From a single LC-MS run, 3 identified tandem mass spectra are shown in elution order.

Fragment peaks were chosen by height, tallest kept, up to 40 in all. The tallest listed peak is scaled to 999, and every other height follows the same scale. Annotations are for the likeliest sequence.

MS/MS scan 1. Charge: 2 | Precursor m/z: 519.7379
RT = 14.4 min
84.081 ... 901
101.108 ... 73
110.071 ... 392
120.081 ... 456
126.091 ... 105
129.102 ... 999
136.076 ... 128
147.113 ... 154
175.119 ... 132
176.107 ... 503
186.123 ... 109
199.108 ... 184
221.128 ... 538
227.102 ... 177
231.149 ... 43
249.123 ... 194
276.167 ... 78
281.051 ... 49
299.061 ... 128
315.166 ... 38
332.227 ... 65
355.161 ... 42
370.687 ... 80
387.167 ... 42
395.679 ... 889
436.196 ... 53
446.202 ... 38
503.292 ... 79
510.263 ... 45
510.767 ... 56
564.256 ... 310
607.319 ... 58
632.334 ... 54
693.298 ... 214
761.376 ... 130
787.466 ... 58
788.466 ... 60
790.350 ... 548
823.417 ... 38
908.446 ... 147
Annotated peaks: 175.119: y1 +R; 276.167: y2 +T; 436.196: y3 +C(cam); 564.256: y4 +Q; 693.298: y5 +E; 790.350: y6 +P; 395.679: y6^2+; 446.202: y7^2+ +T; 249.123: b2 +FT; 387.167: y6-NH3^2+; 221.128: a2; 199.108: int(TP); 227.102: int(PE); 355.161: int(PEQ); 120.081: imm. F
Leading candidate: FTPEQC(cam)TR - 99%
Error: +1.2 ppm | Share of listed intensity explained: 46%

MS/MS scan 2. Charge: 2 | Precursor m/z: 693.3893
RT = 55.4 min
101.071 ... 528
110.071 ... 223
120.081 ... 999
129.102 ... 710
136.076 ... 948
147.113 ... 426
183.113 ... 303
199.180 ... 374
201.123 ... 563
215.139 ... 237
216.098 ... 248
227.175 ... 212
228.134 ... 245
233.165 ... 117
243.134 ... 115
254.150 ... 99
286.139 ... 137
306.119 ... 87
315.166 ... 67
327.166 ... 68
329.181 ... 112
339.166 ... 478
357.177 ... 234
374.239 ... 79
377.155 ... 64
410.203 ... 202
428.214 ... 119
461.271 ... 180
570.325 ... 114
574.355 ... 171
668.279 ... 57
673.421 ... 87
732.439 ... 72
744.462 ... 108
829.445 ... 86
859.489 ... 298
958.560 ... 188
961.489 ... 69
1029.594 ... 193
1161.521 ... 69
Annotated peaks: 147.113: y1 +K; 374.239: y3 +NI; 461.271: y4 +S; 574.355: y5 +L; 673.421: y6 +V; 744.462: y7 +A; 859.489: y8 +D; 958.560: y9 +V; 1029.594: y10 +A; 357.177: b3 +EVQ; 428.214: b4 +A; 129.102: y1-H2O; 570.325: y11-H2O^2+; 339.166: b3-H2O; 410.203: b4-H2O; 201.123: a2; 329.181: a3; 286.139: int(AVD); 315.166: int(LSN); 101.071: imm. Q
Leading candidate: EVQAVDAVLSNIK - 99%
Error: +5.7 ppm | Share of listed intensity explained: 52%

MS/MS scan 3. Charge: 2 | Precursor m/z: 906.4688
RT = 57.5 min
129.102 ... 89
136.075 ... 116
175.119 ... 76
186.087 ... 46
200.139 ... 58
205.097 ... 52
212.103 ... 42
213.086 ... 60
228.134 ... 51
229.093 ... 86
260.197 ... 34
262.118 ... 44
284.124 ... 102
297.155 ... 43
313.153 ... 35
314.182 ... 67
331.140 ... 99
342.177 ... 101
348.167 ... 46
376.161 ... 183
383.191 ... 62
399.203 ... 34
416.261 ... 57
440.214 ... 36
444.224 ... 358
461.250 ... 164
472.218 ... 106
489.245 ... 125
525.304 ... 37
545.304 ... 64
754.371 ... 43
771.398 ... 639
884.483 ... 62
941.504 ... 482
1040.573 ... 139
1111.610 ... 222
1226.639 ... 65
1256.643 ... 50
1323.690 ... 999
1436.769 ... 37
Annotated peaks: 175.119: y1 +R; 416.261: y3 +QL; 545.304: y4 +E; 771.398: y6 +PE; 884.483: y7 +I; 941.504: y8 +G; 1040.573: y9 +V; 1111.610: y10 +A; 1226.639: y11 +D; 1323.690: y12 +P; 1436.769: y13 +L; 205.097: b2 +FG; 262.118: b3 +G; 376.161: b4 +N; 489.245: b5 +L; 754.371: y6-NH3; 472.218: b5-NH3; 348.167: a4; 461.250: a5; 200.139: int(NL-CO); 213.086: int(PD); 228.134: int(NL); 229.093: int(GGN); 284.124: int(PDA); 342.177: int(GGNL); 383.191: int(PDAV); 440.214: int(NLPD)
Leading candidate: FGGNLPDAVGIPEEQLR - 99%
Error: +0.9 ppm | Share of listed intensity explained: 80%

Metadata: Digestion protease: trypsin. Measured on Q Exactive HF.